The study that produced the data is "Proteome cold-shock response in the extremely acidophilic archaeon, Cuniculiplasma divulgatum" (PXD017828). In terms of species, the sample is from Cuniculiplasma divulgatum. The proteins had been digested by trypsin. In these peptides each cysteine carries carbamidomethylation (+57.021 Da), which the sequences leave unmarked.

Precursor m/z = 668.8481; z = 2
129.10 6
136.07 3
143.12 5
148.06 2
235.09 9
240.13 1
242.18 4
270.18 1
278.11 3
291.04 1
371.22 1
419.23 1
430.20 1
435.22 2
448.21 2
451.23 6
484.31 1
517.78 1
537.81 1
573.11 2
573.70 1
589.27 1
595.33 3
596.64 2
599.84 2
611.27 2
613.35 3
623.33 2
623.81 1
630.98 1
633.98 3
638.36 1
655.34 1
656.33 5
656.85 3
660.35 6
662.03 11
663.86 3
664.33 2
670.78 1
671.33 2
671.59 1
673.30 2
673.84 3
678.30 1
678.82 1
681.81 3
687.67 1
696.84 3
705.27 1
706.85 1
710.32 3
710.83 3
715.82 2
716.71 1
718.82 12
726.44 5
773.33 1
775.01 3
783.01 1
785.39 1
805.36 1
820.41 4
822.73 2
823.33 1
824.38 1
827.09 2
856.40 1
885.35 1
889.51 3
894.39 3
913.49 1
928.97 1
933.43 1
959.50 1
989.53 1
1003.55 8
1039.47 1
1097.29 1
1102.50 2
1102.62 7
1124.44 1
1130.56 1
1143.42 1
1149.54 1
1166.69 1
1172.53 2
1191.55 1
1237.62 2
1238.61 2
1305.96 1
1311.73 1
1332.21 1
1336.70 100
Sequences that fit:
* VISIAELDSDFK (good, 85%)
Bond coverage: 4 of 11
Neutral mass: 1335.682 Da
Labelled peaks:
484.31 b(5)+
611.27 y(5)+
613.35 b(6)+
660.35 p-NH3++
726.44 b(7)+
1237.62 y(11)+
1336.70 p+